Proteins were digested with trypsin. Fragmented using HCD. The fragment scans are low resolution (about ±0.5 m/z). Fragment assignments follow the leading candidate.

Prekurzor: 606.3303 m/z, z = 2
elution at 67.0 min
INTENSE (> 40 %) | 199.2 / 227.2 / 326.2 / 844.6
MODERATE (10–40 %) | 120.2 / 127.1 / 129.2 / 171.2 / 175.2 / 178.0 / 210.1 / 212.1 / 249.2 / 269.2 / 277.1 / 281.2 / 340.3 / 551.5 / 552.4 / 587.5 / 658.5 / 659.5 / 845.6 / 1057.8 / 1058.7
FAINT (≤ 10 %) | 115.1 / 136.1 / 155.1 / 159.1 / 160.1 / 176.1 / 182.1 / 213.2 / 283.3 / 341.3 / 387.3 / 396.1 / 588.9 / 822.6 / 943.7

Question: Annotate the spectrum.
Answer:
175.2 y1 +R
387.3 y3 +VI
587.5 y5 +AE
658.5 y6 +A
844.6 y7 +W
943.7 y8 +V
1057.8 y10 +GG
155.1 b2 +GP
212.1 b3 +G
269.2 b4 +G
127.1 a2
340.3 a5
159.1 immonium W
659.5 y6 isotope
845.6 y7 isotope
1058.7 y10 isotope

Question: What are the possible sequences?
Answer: GPGGVWAAEVIR
Confidence: 0.99